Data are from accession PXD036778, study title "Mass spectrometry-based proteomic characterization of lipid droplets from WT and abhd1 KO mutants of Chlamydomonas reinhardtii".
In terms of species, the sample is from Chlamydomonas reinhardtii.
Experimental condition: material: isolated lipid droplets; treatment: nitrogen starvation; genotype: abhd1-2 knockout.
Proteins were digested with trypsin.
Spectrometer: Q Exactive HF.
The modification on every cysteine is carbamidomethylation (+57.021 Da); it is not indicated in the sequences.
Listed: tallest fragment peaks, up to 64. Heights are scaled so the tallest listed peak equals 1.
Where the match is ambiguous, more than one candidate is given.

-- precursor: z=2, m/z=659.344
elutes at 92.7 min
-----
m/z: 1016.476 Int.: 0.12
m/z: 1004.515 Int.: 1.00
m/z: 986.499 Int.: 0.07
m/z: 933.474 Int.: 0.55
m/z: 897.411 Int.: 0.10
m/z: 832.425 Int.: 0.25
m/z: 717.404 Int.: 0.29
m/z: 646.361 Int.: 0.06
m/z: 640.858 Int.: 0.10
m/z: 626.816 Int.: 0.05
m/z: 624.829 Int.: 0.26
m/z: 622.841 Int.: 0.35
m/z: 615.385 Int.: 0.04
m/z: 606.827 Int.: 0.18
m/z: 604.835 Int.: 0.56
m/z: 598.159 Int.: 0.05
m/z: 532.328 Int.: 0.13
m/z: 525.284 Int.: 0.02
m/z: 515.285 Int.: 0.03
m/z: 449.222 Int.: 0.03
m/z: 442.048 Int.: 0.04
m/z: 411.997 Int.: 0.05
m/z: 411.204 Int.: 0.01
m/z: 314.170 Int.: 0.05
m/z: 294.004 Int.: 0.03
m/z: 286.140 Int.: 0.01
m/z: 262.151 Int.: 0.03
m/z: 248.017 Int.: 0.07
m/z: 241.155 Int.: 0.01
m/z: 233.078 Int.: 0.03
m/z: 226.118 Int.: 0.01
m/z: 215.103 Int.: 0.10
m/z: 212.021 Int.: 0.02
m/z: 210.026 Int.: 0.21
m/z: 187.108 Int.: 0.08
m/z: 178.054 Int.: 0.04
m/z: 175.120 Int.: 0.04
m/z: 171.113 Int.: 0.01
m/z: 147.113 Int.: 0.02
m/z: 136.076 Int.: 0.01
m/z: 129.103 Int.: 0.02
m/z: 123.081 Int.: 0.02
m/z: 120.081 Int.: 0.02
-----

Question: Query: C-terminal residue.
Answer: Arginine, R.

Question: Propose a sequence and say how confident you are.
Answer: DVVATDANPFLR (0.99)

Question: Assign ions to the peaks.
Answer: 120.08 -> imm(F) | 171.11 -> internal VA | 175.12 -> y1 | 187.11 -> a2 | 215.10 -> b2 | 314.17 -> b3 | 532.33 -> y4 | 646.36 -> y5 | 717.40 -> y6 | 832.43 -> y7 | 933.47 -> y8 | 986.50 -> y9-H2O | 1004.52 -> y9

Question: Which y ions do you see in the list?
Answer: y1, y4, y5, y6, y7, y8 and y9.

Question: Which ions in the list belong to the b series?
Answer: b2 and b3.